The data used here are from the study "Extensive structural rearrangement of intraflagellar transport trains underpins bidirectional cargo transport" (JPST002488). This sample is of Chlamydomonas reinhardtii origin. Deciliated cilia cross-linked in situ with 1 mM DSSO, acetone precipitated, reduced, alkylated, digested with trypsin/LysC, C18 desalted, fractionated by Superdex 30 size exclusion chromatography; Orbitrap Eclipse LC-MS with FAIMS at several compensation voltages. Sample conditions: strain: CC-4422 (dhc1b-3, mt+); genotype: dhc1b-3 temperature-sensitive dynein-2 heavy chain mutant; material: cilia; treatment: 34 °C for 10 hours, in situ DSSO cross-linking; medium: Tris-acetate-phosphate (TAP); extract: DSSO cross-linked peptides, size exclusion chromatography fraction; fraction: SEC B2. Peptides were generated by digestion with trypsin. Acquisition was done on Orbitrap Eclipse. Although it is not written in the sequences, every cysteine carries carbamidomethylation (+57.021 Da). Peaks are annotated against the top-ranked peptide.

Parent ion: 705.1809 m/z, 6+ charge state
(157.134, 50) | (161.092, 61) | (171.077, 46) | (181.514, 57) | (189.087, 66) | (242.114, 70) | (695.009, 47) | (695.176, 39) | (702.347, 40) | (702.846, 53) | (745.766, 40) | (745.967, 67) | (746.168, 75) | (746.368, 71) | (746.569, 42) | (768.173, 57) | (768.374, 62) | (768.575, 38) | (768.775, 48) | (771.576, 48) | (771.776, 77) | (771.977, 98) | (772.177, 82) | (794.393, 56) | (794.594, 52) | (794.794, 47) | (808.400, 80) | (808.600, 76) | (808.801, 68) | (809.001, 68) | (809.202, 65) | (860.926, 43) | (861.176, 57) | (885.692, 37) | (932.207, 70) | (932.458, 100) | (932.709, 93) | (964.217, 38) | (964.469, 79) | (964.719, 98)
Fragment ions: 161.092 a_2, 171.077 b_2-H2O, 189.087 b_2, 242.114 b_3-H2O, 702.347 parent-NH3^6+
Best match: TSALEGEVSGLKAEVSENETKYHM(+15.99)LHCQLHITDQNIK (prob. 0.60); none of these (prob. 0.40)
Measured neutral mass: 4225.042 Da